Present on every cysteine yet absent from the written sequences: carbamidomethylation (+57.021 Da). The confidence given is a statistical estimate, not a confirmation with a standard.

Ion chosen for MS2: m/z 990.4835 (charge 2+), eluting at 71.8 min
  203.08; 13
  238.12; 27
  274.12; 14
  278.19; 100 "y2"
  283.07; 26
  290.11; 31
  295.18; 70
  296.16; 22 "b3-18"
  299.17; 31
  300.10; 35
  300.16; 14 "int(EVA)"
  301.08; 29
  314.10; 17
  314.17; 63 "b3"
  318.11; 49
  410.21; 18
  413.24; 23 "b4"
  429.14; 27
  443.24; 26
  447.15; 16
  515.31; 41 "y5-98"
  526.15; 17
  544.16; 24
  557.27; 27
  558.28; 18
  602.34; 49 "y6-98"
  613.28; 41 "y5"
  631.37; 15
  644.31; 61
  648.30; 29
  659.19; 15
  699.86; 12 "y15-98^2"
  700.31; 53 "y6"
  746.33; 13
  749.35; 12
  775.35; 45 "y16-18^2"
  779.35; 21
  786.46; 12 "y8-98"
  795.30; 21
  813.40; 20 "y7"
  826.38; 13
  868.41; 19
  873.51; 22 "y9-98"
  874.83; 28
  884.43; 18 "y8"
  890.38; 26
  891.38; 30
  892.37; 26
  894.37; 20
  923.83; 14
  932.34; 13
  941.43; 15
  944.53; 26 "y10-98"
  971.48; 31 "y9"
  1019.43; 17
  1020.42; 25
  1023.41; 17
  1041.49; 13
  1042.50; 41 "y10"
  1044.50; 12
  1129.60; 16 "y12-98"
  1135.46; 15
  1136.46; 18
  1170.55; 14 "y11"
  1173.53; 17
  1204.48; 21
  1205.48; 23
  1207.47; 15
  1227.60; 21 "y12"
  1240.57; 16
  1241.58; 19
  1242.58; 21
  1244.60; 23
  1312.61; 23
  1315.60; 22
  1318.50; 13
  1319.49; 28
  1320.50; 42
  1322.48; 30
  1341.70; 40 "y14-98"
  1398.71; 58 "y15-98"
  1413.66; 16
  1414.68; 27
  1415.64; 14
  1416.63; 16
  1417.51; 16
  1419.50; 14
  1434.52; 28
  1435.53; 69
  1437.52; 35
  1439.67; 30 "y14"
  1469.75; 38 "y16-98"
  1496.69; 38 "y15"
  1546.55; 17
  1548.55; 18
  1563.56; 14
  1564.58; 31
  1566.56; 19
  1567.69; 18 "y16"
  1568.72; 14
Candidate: ALEVAGPDGQASAISPAS(+79.97)PR(+6.02) (prob. 99%)
Modifications: phosphorylation on S18 and a heavy SILAC label on R20 | Elemental formula: C74[13C]6H133N24O32P | Monoisotopic mass: 1978.9457 Da | Cleavages seen: 13 of 19 | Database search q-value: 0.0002 | Protein: Break repair meiotic recombinase recruitment factor 1 (BRME1, Q0VDD7) | Protein positions: 353-372 | Taxon: Homo sapiens

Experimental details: Sample species: Homo sapiens. Sample conditions: strain: Jurkat (CD22BBz CAR clone) co-incubated with NALM6; material: cells; time: 15 min co-incubation; extract: phosphopeptides (TiO2 and Fe-NTA enrichment); fraction: high pH fraction 6. The peptides come from proteins digested with trypsin. Setup: Q Exactive HF-X, HCD.